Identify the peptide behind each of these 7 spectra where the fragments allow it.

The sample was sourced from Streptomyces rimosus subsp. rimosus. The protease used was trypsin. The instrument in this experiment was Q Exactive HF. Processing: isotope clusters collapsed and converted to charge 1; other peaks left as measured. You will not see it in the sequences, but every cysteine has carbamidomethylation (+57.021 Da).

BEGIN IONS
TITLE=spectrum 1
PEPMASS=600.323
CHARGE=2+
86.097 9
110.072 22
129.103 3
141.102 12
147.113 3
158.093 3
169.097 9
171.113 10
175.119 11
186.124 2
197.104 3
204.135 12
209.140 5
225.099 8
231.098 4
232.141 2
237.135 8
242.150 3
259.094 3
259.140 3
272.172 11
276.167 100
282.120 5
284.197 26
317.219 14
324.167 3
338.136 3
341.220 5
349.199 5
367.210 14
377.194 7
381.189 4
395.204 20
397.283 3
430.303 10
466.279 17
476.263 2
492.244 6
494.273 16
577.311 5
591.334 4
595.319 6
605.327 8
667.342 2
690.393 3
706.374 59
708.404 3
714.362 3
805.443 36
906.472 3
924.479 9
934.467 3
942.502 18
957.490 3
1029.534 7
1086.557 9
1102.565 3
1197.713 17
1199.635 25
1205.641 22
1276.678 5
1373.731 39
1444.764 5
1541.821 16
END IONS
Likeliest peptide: LGSHVTITDTR
Probability correct: 99%
Other candidates: nothing close
Annotated peaks: Imm-L/I at 86.10, Imm-H at 110.07, y1-NH3 at 158.09, b2 at 171.11, y1 at 175.12, internal SH-CO at 197.10, internal HV-CO at 209.14, internal SH at 225.10, internal HV at 237.14, y2-NH3 at 259.14, y2 at 276.17, internal GSH at 282.12, internal SHV at 324.17, a4 at 367.21, b4-H2O at 377.19, internal GSHV at 381.19, b4 at 395.20, a5 at 466.28, b5-H2O at 476.26, y4 at 492.24, b5 at 494.27, b6-H2O at 577.31, b6 at 595.32, y5 at 605.33, b7-H2O at 690.39, y6 at 706.37, b7 at 708.40, y7 at 805.44, b9-H2O at 906.47, b9 at 924.48, y8 at 942.50, y9 at 1029.53, y10 at 1086.56, prec at 1199.64

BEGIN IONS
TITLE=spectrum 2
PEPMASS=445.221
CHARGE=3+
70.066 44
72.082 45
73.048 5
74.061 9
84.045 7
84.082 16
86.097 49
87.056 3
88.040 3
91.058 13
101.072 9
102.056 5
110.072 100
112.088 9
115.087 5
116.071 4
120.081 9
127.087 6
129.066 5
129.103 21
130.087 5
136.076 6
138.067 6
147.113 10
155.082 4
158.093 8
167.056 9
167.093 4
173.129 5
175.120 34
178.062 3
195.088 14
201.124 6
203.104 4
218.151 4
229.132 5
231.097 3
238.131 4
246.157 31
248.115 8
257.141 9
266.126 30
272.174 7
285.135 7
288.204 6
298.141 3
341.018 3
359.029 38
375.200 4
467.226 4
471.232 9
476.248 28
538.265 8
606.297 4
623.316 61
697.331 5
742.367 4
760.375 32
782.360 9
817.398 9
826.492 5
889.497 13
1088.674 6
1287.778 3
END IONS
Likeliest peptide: no peptide assigned

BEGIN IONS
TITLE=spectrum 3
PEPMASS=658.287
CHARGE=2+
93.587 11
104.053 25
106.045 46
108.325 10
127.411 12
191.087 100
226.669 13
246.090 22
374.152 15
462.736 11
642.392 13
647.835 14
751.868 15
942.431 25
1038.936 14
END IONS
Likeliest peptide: MNQGADGADTAHK
Probability correct: 60%
Other candidates: nothing close
Annotated peaks: Imm-M at 104.05, b2 at 246.09, b3 at 374.15, y10 at 942.43

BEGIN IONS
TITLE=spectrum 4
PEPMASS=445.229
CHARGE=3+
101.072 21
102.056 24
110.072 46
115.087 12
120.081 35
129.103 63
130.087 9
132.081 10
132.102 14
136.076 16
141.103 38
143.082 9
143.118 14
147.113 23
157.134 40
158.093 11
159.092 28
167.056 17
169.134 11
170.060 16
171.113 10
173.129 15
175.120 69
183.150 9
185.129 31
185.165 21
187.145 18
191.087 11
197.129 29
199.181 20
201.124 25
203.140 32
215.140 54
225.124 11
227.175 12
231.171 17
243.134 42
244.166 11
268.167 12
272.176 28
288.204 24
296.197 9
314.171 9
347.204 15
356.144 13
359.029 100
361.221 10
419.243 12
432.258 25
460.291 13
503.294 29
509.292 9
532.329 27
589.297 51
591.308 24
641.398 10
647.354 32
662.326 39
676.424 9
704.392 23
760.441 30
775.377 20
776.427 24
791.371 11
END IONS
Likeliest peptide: YAQPEEIAASVR
Probability correct: 90%
Other candidates: nothing close
Annotated peaks: Imm-Q at 101.07, Imm-E at 102.06, Imm-Y at 136.08, y1-NH3 at 158.09, y1 at 175.12, y3 at 361.22, y4 at 432.26, y5 at 503.29

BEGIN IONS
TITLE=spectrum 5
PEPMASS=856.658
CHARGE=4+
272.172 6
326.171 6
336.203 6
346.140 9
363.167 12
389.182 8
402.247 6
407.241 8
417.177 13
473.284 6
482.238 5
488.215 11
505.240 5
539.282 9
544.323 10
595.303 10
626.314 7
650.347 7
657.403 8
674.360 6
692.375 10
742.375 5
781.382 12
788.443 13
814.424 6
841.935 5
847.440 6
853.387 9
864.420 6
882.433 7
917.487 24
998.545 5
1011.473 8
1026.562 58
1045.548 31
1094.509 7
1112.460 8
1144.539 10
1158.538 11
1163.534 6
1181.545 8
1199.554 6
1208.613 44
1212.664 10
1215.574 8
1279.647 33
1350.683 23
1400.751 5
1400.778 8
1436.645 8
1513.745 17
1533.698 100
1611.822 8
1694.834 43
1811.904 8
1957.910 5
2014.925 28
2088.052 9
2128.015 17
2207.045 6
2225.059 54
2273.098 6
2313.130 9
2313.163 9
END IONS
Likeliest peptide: VVHAWGMTETSPLGTVSHPPAGVSGDEEWAYR
Probability correct: 90%
Other candidates: nothing close
Annotated peaks: b3 at 336.20, b4 at 407.24, y4 at 595.30, b6 at 650.35, b7 at 781.38, y6 at 853.39, b8-H2O at 864.42, b8 at 882.43, b9 at 1011.47, b10-H2O at 1094.51, y9 at 1112.46, b11-H2O at 1181.55, b11 at 1199.55, y13 at 1436.65, y14 at 1533.70, y18 at 1957.91, y19 at 2014.93, y20 at 2128.02, y21-H2O at 2207.05, y21 at 2225.06

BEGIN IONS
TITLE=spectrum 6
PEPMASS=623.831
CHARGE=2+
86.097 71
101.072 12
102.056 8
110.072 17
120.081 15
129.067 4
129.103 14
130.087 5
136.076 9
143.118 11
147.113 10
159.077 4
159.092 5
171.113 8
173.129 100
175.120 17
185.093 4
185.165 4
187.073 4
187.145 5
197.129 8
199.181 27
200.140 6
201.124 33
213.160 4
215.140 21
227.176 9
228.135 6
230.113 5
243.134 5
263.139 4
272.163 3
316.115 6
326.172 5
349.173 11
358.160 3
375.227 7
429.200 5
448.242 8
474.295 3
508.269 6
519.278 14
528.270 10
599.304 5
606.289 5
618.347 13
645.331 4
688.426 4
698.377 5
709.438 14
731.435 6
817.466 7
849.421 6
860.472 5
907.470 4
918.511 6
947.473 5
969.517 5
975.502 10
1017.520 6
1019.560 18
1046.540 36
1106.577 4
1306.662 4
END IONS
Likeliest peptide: TVADEIVAVSDK
Probability correct: 99%
Other candidates: nothing close
Annotated peaks: Imm-L/I at 86.10, Imm-E at 102.06, y1-H2O at 129.10, y1-NH3 at 130.09, internal VA-CO at 143.12, y1 at 147.11, internal AD-CO at 159.08, internal VA at 171.11, a2 at 173.13, internal IV-CO at 185.17, internal AD at 187.07, b2 at 201.12, internal IV at 213.16, internal EI-CO at 215.14, internal EI at 243.13, b3 at 272.16, internal ADE at 316.12, y3 at 349.17, internal DEI at 358.16, internal ADEI at 429.20, y4 at 448.24, y5 at 519.28, y6 at 618.35, y7 at 731.44, y8 at 860.47, y9 at 975.50, y10 at 1046.54

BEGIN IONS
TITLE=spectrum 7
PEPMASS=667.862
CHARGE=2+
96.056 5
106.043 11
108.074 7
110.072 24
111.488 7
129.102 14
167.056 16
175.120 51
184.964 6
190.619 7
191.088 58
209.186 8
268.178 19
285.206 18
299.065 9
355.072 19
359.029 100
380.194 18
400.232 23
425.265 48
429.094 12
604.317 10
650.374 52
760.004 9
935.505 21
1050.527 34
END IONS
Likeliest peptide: KRPPTEPEPGAR
Probability correct: 90%
Other candidates: nothing close
Annotated peaks: y1 at 175.12, b2-NH3 at 268.18, b2 at 285.21, y4 at 400.23, b8 at 935.51, y10 at 1050.53